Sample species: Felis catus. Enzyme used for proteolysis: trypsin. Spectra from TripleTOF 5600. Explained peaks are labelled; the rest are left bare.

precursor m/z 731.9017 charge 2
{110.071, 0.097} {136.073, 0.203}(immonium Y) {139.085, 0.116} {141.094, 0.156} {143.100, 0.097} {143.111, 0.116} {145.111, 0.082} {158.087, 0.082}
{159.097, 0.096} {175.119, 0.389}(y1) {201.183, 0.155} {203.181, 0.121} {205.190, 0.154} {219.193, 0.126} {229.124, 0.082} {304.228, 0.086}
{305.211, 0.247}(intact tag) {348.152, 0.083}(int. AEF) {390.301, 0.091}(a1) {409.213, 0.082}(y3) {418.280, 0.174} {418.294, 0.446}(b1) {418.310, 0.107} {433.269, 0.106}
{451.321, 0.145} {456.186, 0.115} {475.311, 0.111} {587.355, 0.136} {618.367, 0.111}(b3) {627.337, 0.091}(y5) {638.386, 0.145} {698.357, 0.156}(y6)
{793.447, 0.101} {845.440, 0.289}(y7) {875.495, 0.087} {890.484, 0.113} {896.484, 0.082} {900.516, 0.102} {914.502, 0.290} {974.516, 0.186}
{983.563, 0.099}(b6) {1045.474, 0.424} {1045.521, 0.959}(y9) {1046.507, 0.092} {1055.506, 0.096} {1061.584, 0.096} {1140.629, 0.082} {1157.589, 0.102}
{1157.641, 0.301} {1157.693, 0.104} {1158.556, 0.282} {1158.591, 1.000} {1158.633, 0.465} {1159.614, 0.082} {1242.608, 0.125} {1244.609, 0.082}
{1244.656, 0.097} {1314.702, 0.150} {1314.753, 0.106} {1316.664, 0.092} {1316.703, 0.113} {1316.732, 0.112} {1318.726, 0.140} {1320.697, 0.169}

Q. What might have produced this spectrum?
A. [iTRAQ8plex]-IAEFAFAYAR
Assignment confidence: 99%
Alternative assignments: nothing close